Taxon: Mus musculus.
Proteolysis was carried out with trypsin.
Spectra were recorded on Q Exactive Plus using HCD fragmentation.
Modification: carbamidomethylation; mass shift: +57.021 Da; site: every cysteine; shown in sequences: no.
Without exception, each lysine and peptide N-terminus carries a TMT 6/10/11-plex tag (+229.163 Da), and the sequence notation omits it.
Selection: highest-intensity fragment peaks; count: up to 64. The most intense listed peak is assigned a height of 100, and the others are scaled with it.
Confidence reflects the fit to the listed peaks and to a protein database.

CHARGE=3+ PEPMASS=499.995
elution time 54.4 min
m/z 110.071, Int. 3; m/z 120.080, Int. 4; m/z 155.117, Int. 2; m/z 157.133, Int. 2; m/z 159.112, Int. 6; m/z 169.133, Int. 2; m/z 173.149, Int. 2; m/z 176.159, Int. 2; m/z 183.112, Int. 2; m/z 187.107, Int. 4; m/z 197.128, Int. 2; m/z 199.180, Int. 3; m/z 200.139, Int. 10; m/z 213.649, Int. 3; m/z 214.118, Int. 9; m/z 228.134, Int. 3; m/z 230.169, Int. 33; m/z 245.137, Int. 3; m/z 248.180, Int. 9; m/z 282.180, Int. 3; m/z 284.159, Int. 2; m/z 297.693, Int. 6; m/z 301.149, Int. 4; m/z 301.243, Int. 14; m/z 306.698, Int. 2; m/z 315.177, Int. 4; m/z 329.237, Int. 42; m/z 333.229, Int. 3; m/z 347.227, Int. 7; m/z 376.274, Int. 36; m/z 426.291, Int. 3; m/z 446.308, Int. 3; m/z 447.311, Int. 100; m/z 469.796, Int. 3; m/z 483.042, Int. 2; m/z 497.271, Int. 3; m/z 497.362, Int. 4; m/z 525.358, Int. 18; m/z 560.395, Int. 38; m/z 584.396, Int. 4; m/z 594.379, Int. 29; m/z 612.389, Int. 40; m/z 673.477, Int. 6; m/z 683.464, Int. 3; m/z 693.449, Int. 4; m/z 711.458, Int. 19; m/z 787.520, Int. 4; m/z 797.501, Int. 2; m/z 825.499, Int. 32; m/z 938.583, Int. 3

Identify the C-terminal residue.
K = lysine.

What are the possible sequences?
VPVSVNLLAK (prob. 0.99)

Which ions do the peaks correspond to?
159.112 [internal VS-28], 169.133 [internal PV-28], 187.107 [internal VS], 197.128 [internal PV], 200.139 [internal NL-28], 214.118 [internal VN], 228.134 [internal NL], 230.169 [tag ion], 284.159 [internal PVS], 301.149 [internal SVN], 301.243 [a1], 329.237 [b1], 376.274 [y1], 426.291 [b2], 447.311 [y2], 497.271 [internal PVSVN], 497.362 [a3], 525.358 [b3], 560.395 [y3], 584.396 [a4], 594.379 [b4-18], 612.389 [b4], 673.477 [y4], 683.464 [a5], 693.449 [b5-18], 711.458 [b5], 787.520 [y5], 797.501 [a6], 825.499 [b6], 938.583 [b7]